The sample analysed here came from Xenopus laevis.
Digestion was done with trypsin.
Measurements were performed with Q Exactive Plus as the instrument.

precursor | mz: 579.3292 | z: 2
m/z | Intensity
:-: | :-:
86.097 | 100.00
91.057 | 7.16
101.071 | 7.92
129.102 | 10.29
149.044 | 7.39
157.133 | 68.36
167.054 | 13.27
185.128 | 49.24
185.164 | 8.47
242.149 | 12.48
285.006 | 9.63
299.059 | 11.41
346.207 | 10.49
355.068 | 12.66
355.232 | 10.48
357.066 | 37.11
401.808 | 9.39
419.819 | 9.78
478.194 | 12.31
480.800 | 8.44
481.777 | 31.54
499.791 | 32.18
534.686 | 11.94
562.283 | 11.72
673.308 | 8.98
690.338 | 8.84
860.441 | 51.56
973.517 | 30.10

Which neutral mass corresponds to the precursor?
The calculation (m/z − 1.00728) × 2 returns 1156.644 Da.

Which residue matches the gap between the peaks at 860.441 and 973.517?
Peak-to-peak difference 113.076; matches leucine or isoleucine (L/I), residue mass 113.084.

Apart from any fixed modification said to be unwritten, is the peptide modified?
No, nothing to report.

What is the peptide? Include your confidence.
AILGIQSEAQK (prob. 99%)

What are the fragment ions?
86.097 -> Imm-L/I, 101.071 -> Imm-Q, 129.102 -> y1-H2O, 157.133 -> a2, 185.128 -> b2, 242.149 -> IQ internal, 346.207 -> y3, 355.232 -> b4, 562.283 -> y5, 673.308 -> y6-NH3, 690.338 -> y6, 860.441 -> y8, 973.517 -> y9

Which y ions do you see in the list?
y3, y5, y6, y8 and y9.

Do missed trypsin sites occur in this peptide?
None were missed.

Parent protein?
Uncharacterized protein LOC734930 isoform X1 (actn4.L, A0A8J1LGD2), residues 574 to 584 (shared; other genes: 1).

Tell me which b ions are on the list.
b2 and b4.